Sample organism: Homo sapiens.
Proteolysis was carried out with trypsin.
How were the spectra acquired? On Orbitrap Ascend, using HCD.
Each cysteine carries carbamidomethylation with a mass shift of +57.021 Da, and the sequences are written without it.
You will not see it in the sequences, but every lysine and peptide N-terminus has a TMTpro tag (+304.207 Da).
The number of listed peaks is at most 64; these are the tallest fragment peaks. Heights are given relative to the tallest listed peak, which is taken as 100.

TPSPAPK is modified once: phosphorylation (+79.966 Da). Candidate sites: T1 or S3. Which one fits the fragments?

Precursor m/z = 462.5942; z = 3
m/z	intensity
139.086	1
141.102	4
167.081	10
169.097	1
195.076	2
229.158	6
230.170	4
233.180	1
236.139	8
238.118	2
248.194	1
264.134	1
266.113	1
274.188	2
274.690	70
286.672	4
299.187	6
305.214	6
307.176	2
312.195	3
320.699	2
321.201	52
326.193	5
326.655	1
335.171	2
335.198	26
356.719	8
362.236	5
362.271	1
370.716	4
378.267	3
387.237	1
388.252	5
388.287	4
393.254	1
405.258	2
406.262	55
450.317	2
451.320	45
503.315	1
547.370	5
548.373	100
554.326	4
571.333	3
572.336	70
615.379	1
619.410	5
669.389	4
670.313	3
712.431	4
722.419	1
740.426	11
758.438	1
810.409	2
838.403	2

Answer: S3 (TPS(+79.97)PAPK). Localization to S3 is in line with b_1 at 406.262 and b_2 at 503.315; localization to T1 is not.

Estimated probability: 0.99
Peak labels:
y_1: 451.320
y_2: 548.373
y_2++: 274.690
y_3: 619.410
b_1: 406.262
b_2: 503.315
b_3: 670.313
b_5: 838.403
b_3-H3PO4: 572.336
b_4-H3PO4: 669.389
b_5-H3PO4: 740.426
a_1: 378.267
a_5: 810.409
internal-PA-CO: 141.102
internal-PA: 169.097
tag ion: 305.214